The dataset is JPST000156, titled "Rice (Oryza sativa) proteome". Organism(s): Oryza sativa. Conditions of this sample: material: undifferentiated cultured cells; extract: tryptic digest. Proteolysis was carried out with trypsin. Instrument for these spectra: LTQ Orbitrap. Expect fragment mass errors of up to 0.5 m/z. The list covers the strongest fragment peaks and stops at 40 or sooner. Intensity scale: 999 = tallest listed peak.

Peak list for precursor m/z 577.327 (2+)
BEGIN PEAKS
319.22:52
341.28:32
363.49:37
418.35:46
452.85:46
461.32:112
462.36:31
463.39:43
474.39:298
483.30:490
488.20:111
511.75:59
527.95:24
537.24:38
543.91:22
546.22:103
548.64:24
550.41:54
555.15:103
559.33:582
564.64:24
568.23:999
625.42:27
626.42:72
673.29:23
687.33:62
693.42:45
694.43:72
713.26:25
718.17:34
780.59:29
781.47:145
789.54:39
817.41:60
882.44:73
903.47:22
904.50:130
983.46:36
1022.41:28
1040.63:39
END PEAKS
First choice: IGTTSLYVTAK [secure, 99%]
Modifications: none
Formula: C52H88N12O17
Monoisotopic mass: 1152.6390 Da
Matched intensity: 47%
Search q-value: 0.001
Protein's organism: Oryza sativa
Stretches of unproven order: L6-Y7, T9-K11
Interpreted peaks:
BEGIN PEAKS
319.22:52 y3
341.28:32 unassigned
363.49:37 unassigned
418.35:46 y4
452.85:46 unassigned
461.32:112 unassigned
462.36:31 unassigned
463.39:43 unassigned
474.39:298 unassigned
483.30:490 y9-H2O++
488.20:111 unassigned
511.75:59 unassigned
527.95:24 unassigned
537.24:38 unassigned
543.91:22 unassigned
546.22:103 unassigned
548.64:24 unassigned
550.41:54 unassigned
555.15:103 unassigned
559.33:582 unassigned
564.64:24 unassigned
568.23:999 parent-H2O++
625.42:27 unassigned
626.42:72 unassigned
673.29:23 unassigned
687.33:62 unassigned
693.42:45 unassigned
694.43:72 y6
713.26:25 unassigned
718.17:34 unassigned
780.59:29 unassigned
781.47:145 y7
789.54:39 unassigned
817.41:60 b8-H2O
882.44:73 y8
903.47:22 unassigned
904.50:130 unassigned
983.46:36 y9
1022.41:28 unassigned
1040.63:39 y10
END PEAKS